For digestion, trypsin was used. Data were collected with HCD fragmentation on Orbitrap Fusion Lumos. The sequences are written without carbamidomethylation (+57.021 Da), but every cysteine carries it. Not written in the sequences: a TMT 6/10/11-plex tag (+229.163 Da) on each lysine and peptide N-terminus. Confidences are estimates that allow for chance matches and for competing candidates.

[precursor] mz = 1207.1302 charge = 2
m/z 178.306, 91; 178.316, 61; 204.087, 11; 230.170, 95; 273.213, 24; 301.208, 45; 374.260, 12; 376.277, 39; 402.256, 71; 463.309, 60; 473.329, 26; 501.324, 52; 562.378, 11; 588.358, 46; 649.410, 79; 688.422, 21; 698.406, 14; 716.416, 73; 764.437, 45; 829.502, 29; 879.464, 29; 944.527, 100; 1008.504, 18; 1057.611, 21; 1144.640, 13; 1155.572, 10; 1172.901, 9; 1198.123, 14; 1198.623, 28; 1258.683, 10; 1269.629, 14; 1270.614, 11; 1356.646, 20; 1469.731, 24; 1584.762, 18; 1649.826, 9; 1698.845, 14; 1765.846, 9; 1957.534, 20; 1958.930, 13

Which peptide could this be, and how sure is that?
ATVSQIDLSNFEDDSVSK
Probability: 99%

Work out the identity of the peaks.
376.277 is y1 | 463.309 is y2 | 562.378 is y3 | 649.410 is y4 | 764.437 is y5 | 879.464 is y6 | 1008.504 is y7 | 1155.572 is y8 | 1269.629 is y9 | 1356.646 is y10 | 1469.731 is y11 | 1584.762 is y12 | 301.208 is b1 | 402.256 is b2 | 501.324 is b3 | 588.358 is b4 | 716.416 is b5 | 829.502 is b6 | 944.527 is b7 | 1057.611 is b8 | 1144.640 is b9 | 1258.683 is b10 | 1649.826 is b13 | 698.406 is b5-H2O | 273.213 is a1 | 374.260 is a2 | 473.329 is a3 | 688.422 is a5 | 1198.123 is prec-H2O++ | 1198.623 is prec-NH3++ | 230.170 is whole tag